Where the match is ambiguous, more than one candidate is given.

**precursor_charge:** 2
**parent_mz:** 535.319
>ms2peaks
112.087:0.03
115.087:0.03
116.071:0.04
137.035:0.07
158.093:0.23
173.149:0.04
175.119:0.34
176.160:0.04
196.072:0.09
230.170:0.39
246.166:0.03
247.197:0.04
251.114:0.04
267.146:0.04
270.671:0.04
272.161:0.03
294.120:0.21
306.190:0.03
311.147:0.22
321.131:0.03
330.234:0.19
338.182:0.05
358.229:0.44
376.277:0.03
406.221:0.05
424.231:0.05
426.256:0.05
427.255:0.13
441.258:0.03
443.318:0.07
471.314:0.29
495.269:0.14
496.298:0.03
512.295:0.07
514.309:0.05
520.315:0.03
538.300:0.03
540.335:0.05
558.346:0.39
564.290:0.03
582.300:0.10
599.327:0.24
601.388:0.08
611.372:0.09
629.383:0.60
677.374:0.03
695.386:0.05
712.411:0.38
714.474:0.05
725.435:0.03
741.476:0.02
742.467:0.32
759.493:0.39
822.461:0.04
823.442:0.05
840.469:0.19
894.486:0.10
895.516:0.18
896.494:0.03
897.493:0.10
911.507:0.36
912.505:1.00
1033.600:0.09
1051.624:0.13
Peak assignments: y1+ = 175.119 | y4+ = 512.295 | y5+ = 599.327 | y6+ = 712.411 | b1+ = 358.229 | b2+ = 471.314 | b3+ = 558.346 | b6+ = 895.516 | y1-NH3+ = 158.093 | y4-NH3+ = 495.269 | y5-NH3+ = 582.300 | y6-NH3+ = 695.386 | b3-H2O+ = 540.335 | a1+ = 330.234 | a2+ = 443.318 | int(LSH) = 338.182 | R-NH3 immonium = 112.087 | cleaved tag = 230.170
Interpretation: (tmt)-QLSHSLR
Probability correct: 0.75

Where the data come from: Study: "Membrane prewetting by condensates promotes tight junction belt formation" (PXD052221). The specimen is from Canis lupus familiaris. Sample conditions: strain: MDCK-II. Enzymatic digestion was performed using trypsin. The instrument in this experiment was Orbitrap Fusion Lumos.